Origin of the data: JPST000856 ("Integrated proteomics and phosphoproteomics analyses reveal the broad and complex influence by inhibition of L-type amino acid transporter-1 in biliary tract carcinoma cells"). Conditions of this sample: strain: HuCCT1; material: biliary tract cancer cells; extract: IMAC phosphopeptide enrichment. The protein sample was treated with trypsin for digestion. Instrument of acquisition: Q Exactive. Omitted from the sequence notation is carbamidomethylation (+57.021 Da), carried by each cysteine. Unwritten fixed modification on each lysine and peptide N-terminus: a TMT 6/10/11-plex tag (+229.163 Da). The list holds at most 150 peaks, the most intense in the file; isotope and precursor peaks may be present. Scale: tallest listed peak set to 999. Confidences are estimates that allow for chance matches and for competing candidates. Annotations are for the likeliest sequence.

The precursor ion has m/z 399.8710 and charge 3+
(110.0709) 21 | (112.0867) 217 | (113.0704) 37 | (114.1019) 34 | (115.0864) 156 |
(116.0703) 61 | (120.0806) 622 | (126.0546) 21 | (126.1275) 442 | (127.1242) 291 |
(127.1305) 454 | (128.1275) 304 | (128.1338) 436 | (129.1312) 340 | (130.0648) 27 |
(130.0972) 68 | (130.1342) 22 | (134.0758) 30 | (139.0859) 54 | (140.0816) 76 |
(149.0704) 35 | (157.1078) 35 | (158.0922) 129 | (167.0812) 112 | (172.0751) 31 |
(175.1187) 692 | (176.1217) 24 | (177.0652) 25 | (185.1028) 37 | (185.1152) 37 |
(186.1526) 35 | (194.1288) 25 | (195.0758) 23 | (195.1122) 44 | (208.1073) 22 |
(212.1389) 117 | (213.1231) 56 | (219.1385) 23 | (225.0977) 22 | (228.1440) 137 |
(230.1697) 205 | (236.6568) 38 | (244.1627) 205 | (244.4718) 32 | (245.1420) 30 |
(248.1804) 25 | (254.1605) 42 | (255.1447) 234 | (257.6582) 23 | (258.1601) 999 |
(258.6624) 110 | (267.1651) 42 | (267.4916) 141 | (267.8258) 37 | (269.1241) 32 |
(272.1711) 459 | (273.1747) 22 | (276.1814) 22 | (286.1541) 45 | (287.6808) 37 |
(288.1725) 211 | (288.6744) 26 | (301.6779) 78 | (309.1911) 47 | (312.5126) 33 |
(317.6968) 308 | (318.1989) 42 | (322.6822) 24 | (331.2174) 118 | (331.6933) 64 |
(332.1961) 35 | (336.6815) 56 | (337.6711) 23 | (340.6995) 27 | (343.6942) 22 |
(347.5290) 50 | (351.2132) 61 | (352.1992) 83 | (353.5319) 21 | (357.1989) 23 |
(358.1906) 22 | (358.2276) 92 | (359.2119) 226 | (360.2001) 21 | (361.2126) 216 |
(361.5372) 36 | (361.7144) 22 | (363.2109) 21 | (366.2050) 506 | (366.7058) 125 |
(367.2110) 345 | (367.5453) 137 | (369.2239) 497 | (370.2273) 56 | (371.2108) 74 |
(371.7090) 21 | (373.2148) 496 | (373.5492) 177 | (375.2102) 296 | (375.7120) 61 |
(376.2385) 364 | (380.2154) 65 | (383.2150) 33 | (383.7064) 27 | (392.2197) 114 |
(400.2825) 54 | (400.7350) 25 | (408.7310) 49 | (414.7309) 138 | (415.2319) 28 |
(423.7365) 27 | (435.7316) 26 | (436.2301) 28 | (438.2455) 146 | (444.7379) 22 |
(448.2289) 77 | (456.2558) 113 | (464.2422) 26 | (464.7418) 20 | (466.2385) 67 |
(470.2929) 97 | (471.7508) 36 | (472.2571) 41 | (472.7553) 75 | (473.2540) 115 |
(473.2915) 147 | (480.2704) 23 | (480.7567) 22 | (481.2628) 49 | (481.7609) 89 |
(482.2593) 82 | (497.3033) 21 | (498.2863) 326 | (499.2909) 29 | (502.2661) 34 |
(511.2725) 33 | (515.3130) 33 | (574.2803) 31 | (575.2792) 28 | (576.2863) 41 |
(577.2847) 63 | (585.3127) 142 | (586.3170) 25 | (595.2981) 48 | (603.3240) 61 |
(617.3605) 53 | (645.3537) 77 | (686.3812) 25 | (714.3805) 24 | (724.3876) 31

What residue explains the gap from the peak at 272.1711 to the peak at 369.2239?
A residue mass of 97.0528, that of proline (P), matches the observed gap of 97.0528.

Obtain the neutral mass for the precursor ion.
Result 1196.591 Da; calc: (m/z − 1.00728) × 3.

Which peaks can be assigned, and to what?
m/z 175.12: y1
m/z 272.17: y2
m/z 369.22: y3
m/z 185.12: y3²⁺
m/z 359.21: b1
m/z 515.31: b2
m/z 258.16: b2²⁺
m/z 331.69: b3²⁺
m/z 157.11: y1-H2O
m/z 158.09: y1-NH3
m/z 254.16: y2-H2O
m/z 255.14: y2-NH3
m/z 351.21: y3-H2O
m/z 352.20: y3-NH3
m/z 438.25: y4-H3PO4
m/z 585.31: y5-H3PO4
m/z 371.21: y6-H3PO4²⁺
m/z 497.30: b2-H2O
m/z 498.29: b2-NH3
m/z 645.35: b3-NH3
m/z 366.21: b4-H3PO4²⁺
m/z 414.73: b5-H3PO4²⁺
m/z 331.22: a1
m/z 195.11: internal PP
m/z 112.09: imm(R-NH3)
m/z 120.08: imm(F)
m/z 230.17: tag ion
m/z 126.13: tag reporter
m/z 127.12: tag reporter
m/z 127.13: tag reporter
m/z 128.13: tag reporter
m/z 128.13: tag reporter
m/z 129.13: tag reporter
m/z 130.13: tag reporter
m/z 176.12: y1 13C
m/z 258.66: b2²⁺ 13C
m/z 273.17: y2 13C
m/z 332.20: b3²⁺ 13C
m/z 366.71: b4-H3PO4²⁺ 13C
m/z 370.23: y3 13C
m/z 371.71: y6-H3PO4²⁺ 13C
m/z 415.23: b5-H3PO4²⁺ 13C
m/z 499.29: b2-NH3 13C
m/z 586.32: y5-H3PO4 13C

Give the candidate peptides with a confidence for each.
ERFS(ph)PPR 99%

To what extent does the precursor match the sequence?
Compared with the calculated m/z (399.8708), the error amounts to +0.5 ppm.

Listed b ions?
b1, b2 and b3.

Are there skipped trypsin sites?
Cleavage did not occur after R2; the total is 1.